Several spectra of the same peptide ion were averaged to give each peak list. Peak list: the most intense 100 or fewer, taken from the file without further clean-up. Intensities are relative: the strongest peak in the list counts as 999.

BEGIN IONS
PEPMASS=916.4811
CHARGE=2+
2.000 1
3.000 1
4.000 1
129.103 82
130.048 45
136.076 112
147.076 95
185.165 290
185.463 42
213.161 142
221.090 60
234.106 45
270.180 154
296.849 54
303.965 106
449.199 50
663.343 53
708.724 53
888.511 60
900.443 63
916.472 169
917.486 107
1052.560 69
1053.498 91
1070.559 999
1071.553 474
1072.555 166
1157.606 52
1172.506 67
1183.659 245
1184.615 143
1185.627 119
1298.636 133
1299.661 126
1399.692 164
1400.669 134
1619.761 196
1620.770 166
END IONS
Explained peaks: y1-NH3 (130.048); Imm-Y (136.076); y1 (147.076); a2 (185.165); b2 (213.161); int. GY (221.090); y2 (234.106); b3 (270.180); y4 (449.199); parent^2 (916.472); y10-H2O (1052.560); y10-NH3 (1053.498); y10 (1070.559); y10 iso1 (1071.553); y10 iso2 (1072.555); y11 (1183.659); y12 (1298.636); y12 iso1 (1299.661); y13 (1399.692); y15 (1619.761); y15 iso1 (1620.770)
Candidates:
#1 VIGYTDLPGRLPTQSSQ - very strong, 99%
Mods: none; Theoretical neutral mass: 1830.9476 Da; From protein: NAD(P) transhydrogenase subunit alpha (pntA, P07001); Organism: Escherichia coli

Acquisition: The sample was taken from Escherichia coli. MS2 fragmentation method: HCD.